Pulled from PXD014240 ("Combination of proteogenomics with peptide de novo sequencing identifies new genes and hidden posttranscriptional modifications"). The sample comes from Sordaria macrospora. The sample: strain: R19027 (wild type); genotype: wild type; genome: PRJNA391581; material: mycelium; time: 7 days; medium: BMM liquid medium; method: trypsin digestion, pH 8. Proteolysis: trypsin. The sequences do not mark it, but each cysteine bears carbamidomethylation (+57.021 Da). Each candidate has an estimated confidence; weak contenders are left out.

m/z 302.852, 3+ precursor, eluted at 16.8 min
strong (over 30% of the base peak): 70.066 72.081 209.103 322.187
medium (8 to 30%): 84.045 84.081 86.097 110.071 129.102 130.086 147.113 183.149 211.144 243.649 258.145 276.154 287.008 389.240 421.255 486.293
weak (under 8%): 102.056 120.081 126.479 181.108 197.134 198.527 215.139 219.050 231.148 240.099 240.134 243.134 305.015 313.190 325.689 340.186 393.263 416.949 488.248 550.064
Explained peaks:
147.113  y1 +K
276.154  y2 +E
389.240  y3 +L
486.293  y4 +P
243.649  y4^2
209.103  b2 +HA
322.187  b3 +I
421.255  b4 +V
129.102  y1-18
130.086  y1-17
258.145  y2-18
181.108  a2
393.263  a4
183.149  int. PL-28
211.144  int. PL
215.139  int. LE-28
243.134  int. LE
340.186  int. PLE
70.066  imm P
72.081  imm V
84.045  imm E-18
84.081  imm K-17
86.097  imm L/I
102.056  imm E
110.071  imm H
Best match: HAIVPLEK, firm
Mods: none
Chemical formula: C42H71N11O11
Monoisotopic mass: 905.5335 Da
Explained intensity: 92%
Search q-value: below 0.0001
Protein: Phosphoacetylglucosamine mutase (SMACR_05188, A0A8S8ZSI7)
Location: 15-22
Taxon: Sordaria macrospora
Residues the ladder does not order: H1-A2